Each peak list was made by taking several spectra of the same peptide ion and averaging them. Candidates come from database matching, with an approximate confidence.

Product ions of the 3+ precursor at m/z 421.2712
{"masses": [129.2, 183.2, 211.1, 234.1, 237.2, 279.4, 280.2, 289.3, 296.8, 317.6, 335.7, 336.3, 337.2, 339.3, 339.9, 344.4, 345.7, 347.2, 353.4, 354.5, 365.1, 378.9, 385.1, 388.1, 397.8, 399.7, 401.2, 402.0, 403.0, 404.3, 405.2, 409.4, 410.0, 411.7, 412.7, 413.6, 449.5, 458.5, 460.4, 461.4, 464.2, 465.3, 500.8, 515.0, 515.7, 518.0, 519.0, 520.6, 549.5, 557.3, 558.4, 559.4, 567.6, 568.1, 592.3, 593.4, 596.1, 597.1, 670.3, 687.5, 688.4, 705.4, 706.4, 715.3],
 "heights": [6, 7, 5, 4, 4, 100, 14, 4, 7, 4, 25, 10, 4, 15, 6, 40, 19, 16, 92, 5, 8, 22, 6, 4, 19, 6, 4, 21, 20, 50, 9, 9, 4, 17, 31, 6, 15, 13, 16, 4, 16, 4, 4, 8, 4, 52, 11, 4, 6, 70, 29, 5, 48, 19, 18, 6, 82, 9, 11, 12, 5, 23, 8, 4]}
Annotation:
y2 +SK: 234.1
y3 +L: 347.2
y4 +L: 460.4
y5 +P: 557.3
y5++: 279.4
y6 +L: 670.3
y6++: 335.7
y7++ +K: 399.7
y9++ +HV: 518.0
y9+++: 345.7
y10++ +V: 567.6
y11++ +G: 596.1
y11+++: 397.8
b4: 365.1
b5 +V: 464.2
b6 +K: 592.3
b6++: 296.8
b7 +L: 705.4
b7++: 353.4
b8++ +P: 402.0
b9++ +L: 458.5
b7-H2O++: 344.4
y8++ or b9-H2O++: 449.5
y4 13C: 461.4
b5 13C: 465.3
b6 13C: 593.4
b7 13C: 706.4
Call: AGVHVKLPLLSK, confident
Modifications: none; Chemical formula: C59H104N16O14; Theoretical neutral mass: 1260.7918 Da; Matched intensity: 66%; Bonds covered: 10 of 11; Taxon: Rattus norvegicus

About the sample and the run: The sample analysed here came from Rattus norvegicus. Peptides were fragmented with CID. Fragments were measured at unit resolution, so match them within 0.5 m/z.